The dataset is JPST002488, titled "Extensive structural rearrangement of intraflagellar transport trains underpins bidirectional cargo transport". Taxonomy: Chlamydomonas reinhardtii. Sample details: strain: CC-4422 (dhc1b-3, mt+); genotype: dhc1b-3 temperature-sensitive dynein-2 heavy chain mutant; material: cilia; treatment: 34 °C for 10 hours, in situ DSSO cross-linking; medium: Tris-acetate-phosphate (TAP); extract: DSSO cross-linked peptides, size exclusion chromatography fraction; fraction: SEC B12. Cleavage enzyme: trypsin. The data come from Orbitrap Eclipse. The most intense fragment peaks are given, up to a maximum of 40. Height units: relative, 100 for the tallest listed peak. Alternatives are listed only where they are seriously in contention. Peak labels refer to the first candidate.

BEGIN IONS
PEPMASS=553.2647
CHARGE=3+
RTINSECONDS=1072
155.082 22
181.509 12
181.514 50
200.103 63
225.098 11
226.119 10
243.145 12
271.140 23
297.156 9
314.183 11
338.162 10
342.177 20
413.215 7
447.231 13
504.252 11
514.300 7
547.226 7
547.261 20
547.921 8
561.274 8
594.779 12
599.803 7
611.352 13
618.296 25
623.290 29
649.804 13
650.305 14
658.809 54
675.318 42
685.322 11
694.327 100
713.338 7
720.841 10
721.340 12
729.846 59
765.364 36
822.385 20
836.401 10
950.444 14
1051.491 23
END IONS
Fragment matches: b3 (200.103) | a4 (243.145) | b4 (271.140) | a5 (314.183) | y8++ (338.162) | b5 (342.177) | b6 (413.215) | y4 (447.231) | y5 (504.252) | parent-H2O+++ (547.261) | y6 (561.274) | y12++ (594.779) | y7 (618.296) | y13++ (623.290) | y14-H2O++ (649.804) | y14-H2O++ 13C (650.305) | y14++ (658.809) | y8 (675.318) | y15-H2O++ (685.322) | y15++ (694.327) | y16-H2O++ (720.841) | y16-H2O++ 13C (721.340) | y16++ (729.846) | y17++ (765.364) | y9 (822.385) | b10 (836.401) | y10 (950.444) | y11 (1051.491)
What it could be:
  GAAAAAGHTQFGGGGGSQR (confidence 99%)
PTMs: none
Monoisotopic mass: 1656.7717 Da
Error: +0.4 ppm
Matched intensity: 80%
Bond coverage: 14 of 18
Source protein: Uncharacterized protein (CHLRE_06g278149v5, A0A2K3DP00)
Location: 1263-1281
Protein's organism: Chlamydomonas reinhardtii
Measured neutral mass: 1656.772 Da